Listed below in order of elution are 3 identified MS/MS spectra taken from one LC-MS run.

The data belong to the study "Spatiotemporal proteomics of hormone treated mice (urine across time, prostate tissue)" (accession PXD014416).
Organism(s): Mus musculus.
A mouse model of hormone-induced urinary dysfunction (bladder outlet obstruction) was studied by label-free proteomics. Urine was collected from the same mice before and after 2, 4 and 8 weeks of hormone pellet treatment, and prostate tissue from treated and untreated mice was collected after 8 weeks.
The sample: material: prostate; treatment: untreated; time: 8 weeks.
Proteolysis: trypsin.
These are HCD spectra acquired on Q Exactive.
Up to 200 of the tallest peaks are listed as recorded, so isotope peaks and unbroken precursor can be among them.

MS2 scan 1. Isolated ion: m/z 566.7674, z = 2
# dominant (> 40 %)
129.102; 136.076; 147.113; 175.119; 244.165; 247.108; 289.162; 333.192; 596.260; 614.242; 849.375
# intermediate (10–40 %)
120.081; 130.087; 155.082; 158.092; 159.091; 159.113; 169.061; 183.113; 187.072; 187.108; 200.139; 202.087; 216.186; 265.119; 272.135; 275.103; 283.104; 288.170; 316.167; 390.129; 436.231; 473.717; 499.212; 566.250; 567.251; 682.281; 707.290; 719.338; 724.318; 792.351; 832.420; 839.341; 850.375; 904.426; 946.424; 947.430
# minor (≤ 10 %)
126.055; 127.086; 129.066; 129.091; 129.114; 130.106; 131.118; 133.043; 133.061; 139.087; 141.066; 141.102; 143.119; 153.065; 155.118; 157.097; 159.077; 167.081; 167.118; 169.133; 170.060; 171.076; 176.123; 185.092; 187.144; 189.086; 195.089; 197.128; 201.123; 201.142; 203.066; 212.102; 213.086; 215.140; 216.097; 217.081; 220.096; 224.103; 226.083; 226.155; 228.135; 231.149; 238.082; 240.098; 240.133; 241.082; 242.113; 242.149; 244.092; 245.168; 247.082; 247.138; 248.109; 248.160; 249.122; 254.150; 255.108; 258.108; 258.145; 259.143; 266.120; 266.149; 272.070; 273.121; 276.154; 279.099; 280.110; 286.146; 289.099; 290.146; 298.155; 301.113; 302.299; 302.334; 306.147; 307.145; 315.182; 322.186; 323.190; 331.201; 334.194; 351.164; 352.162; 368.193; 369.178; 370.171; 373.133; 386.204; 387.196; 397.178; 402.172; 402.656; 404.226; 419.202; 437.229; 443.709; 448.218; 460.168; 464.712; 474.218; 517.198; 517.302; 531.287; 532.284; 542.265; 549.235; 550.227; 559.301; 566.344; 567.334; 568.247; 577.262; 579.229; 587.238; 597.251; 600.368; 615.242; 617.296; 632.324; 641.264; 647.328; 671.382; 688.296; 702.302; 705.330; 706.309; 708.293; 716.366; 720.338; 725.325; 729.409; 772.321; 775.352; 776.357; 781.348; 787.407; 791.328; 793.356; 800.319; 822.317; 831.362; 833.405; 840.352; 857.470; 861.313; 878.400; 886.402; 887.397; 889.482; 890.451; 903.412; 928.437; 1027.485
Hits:
1) VSPGSQEDWK 99%
Mass error: +0.5 ppm | From protein: Synaptopodin-2 (Synpo2, E9Q1U2) | Taxon: Mus musculus
Fragment ions:
y1-18	129.102
y1-17	130.087
y1-18 M+1	130.106
y1	147.113
immonium W	159.091
a2	159.113
b2	187.108
internal SPG-18	224.103
internal SPG	242.113
internal GSQ-18	255.108
b3-18	266.149
internal GSQ	273.121
y2-18	315.182
y2-17	316.167
y2	333.192
y2 M+1	334.194
internal PGSQ	370.171
internal QED	373.133
y3	448.218
internal SQED	460.168
y8-18^2+	464.712
y8^2+	473.717
y8^2+ M+1	474.218
internal PGSQE	499.212
y4	577.262
internal PGSQED	614.242
internal PGSQED M+1	615.242
y5-17	688.296
y6	792.351
y6 M+1	793.356
y7-18	831.362
y7	849.375
y7 M+1	850.375
y8	946.424
y8 M+1	947.430

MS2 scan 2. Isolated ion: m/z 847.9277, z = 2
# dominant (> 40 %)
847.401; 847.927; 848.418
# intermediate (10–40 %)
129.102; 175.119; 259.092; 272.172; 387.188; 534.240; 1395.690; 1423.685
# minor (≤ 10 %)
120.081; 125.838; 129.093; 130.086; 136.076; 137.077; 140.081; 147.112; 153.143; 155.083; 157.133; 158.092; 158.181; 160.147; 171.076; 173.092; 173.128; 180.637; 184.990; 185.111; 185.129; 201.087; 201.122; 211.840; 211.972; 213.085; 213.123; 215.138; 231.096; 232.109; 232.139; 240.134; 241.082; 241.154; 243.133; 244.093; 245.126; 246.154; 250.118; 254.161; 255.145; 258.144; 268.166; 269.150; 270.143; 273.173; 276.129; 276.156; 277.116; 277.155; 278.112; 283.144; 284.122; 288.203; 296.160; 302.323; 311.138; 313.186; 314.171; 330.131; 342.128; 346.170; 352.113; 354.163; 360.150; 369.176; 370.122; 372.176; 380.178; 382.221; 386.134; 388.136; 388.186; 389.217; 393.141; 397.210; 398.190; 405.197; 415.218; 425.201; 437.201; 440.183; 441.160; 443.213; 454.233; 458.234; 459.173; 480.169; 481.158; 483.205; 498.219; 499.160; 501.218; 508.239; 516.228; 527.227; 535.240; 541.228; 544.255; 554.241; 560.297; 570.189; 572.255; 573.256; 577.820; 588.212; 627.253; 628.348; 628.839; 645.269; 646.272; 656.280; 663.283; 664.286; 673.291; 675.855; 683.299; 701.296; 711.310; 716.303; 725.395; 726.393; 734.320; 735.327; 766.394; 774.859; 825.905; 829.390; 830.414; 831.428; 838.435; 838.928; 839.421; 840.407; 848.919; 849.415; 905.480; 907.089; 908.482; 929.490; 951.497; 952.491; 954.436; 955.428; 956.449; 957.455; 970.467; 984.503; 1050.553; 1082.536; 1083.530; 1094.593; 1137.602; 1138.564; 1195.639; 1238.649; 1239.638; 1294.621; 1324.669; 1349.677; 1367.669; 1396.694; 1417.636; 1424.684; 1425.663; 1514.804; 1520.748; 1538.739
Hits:
1) YFETSVSRPGLGEPR 99%
Mass error: -0.9 ppm
Fragment ions:
immonium F	120.081
immonium Y	136.076
immonium Y M+1	137.077
y1-17	158.092
y1	175.119
y2-18	254.161
y2-17	255.145
internal PGL	268.166
y2	272.172
y2 M+1	273.173
a2	283.144
internal GEP	284.122
b2	311.138
internal LGEP	397.210
b3	440.183
internal PGLGE	454.233
y4	458.234
b4	541.228
y11^2+	577.820
y6	628.348
y7	725.395
y7 M+1	726.393
y14^2+	766.394
parent-18^2+	838.928
parent^2+	847.927
y9-17	951.497
b8	970.467
y11-17	1137.602
y12-17	1238.649
a13	1395.690
a13 M+1	1396.694
b13	1423.685
b13 M+1	1424.684
b14	1520.748

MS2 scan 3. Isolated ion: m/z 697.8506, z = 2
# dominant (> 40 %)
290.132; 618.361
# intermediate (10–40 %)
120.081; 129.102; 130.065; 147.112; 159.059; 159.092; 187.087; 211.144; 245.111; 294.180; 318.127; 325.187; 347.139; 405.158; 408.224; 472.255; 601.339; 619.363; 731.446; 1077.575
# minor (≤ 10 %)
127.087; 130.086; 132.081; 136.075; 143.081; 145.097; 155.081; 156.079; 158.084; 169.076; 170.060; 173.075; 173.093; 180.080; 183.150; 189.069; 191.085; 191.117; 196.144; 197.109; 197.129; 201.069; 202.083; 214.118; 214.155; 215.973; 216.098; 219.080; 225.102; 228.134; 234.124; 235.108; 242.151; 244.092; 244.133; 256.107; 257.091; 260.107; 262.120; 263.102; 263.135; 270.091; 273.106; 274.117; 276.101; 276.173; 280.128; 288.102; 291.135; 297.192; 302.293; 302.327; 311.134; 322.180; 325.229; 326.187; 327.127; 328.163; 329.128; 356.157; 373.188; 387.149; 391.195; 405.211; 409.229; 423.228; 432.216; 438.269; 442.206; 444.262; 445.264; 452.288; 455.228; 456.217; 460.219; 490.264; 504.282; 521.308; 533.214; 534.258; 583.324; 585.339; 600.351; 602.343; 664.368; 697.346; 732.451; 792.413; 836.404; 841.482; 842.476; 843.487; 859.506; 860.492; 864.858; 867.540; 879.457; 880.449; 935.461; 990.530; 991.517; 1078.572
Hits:
1) MWSMQIPLNFK 99%
Mass error: -1.4 ppm | From protein: Matrilysin (Mmp7, Q10738) | Taxon: Mus musculus
Fragment ions:
immonium F	120.081
y1-18	129.102
y1-17	130.086
y1	147.112
immonium W	159.092
internal IP-28	183.150
internal SM-28	191.085
internal SM-18	201.069
internal IP	211.144
internal QI-28	214.155
internal SM	219.080
internal LN	228.134
internal NF-28	234.124
internal QI	242.151
internal WS-18	256.107
internal MQ	260.107
internal NF	262.120
internal WS	274.117
a2	290.132
a2 M+1	291.135
y2	294.180
b2	318.127
internal PLN	325.187
internal PLN M+1	326.187
internal SMQ-18	329.128
internal SMQ	347.139
internal MQI	373.188
b3-18	387.149
y3-17	391.195
b3	405.158
y3	408.224
y3 M+1	409.229
internal IPLN	438.269
internal QIPL	452.288
internal SMQI	460.219
internal PLNF	472.255
y4-17	504.282
y4	521.308
internal WSMQ	533.214
y5-17	601.339
y5-17 M+1	602.343
y5	618.361
y5 M+1	619.363
y6	731.446
y6 M+1	732.451
y7-17	842.476
y7-17 M+1	843.487
y7	859.506
y9	1077.575
y9 M+1	1078.572